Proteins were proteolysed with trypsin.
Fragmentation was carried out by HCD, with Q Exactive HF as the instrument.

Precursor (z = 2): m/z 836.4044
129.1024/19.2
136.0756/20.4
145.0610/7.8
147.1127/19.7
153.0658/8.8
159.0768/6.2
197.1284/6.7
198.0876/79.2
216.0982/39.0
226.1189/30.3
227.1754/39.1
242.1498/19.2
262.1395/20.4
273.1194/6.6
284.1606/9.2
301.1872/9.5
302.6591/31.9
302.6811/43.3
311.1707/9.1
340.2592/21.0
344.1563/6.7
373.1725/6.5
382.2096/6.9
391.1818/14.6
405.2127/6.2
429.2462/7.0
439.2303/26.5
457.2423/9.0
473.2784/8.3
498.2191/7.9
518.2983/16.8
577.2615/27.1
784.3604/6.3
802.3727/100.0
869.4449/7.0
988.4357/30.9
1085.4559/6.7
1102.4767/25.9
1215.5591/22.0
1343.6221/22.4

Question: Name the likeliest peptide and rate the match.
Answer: GSALGALNGEPQWEDK
Estimated confidence: firm

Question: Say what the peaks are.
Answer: y6 at 802.3727, b3-H2O at 198.0876, b3 at 216.0982, y8 at 988.4357, int(PQ) at 226.1189, y4 at 577.2615, b6-H2O at 439.2303, y9 at 1102.4767, y12 at 1343.6221, y10 at 1215.5591, y2 at 262.1395, y1 at 147.1127, int(ALG) at 242.1498, y1-H2O at 129.1024, y3 at 391.1818, b4-H2O at 311.1707, b6 at 457.2423, b2 at 145.0610, a6 at 429.2462, y9-NH3 at 1085.4559, y3-H2O at 373.1725, y6-H2O at 784.3604, int(SA) at 159.0768

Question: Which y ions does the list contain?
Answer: y1, y2, y3, y4, y6, y8, y9, y10 and y12.

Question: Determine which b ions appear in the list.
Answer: b2, b3 and b6.

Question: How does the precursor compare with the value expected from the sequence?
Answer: Referenced to the computed m/z of 836.4023, the error is +2.5 ppm.

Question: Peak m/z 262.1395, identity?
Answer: m/z: 262.1395 | Ion: y2 | Description: the last 2 residues (DK), charge 1+